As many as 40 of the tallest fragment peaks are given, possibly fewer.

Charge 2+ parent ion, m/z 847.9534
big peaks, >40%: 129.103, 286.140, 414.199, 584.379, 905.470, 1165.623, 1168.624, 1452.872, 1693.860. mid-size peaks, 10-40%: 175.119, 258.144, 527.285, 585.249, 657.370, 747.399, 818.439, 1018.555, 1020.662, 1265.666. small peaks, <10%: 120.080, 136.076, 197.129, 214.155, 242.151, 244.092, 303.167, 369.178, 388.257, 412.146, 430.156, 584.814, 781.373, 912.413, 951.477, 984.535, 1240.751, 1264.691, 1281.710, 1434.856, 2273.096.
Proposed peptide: [+57.0215]-VEQLPSGDLDPVGLAK
Assignment confidence: less likely
Close rivals: VE[+57.0215]QLPSGDLDPVGLAK (less likely)
Positional isomers that this scan does not fully resolve.
Precursor neutral mass: 1693.892 Da
Peak labels (best match): 129.10 a1, 197.13 PV internal, 214.16 QL-CO internal, 242.15 QL internal, 258.14 a2, 286.14 b2, 369.18 DPVG internal, 388.26 y4, 414.20 b3, 527.29 b4, 584.38 y6, 584.81 y12²⁺, 585.25 PSGDLD internal, 984.54 y10, 1168.62 y12, 1264.69 y13-NH3, 1281.71 y13

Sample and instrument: Organism of origin: Streptomyces rimosus subsp. rimosus. Sample details: material: cells. Proteins were proteolysed with trypsin. Note that the instrument was Q Exactive HF. The peak lists were processed by MaxQuant, which moves fragments of known charge to their 1+ m/z.